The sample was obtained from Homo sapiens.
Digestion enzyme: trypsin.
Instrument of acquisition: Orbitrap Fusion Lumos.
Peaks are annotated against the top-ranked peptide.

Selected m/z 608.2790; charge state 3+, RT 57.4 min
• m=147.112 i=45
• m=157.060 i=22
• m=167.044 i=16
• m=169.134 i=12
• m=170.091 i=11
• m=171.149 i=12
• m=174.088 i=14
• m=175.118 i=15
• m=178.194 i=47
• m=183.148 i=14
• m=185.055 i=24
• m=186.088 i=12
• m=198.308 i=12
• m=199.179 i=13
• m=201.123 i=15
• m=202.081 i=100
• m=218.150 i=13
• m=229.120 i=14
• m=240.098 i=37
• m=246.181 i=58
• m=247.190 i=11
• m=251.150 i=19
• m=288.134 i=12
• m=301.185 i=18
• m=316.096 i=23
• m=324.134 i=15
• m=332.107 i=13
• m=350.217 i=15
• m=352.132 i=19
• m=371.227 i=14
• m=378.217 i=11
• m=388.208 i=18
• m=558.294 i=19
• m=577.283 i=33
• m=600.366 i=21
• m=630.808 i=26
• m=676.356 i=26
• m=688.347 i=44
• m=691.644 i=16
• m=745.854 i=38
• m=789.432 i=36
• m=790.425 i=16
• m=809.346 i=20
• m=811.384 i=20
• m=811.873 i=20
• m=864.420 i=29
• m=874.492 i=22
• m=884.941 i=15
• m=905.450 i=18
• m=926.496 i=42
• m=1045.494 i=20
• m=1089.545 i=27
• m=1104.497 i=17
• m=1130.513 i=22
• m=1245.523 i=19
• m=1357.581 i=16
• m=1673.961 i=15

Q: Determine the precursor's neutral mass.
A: Taking the proton mass 1.00728 off the m/z and then multiplying by 3 gives 1821.815 Da.

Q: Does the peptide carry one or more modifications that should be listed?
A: None to report.

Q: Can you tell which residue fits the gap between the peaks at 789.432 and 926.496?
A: gap=137.064; residue=histidine (H); residue mass=137.059

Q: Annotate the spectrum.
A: y1 147.112, a2 174.088, b2-NH3 185.055, b2 202.081, y2 246.181, internal HL 251.150, b3-NH3 316.096, internal SED 332.107, internal HLV 350.217, y5 577.283, y6 676.356, y13^2 688.347, y14^2 745.854, y7 789.432, y15^2 811.384, y8 926.496, y9 1089.545

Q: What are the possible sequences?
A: SNMDGSAAYHLVSEDVK
Certainty: 99%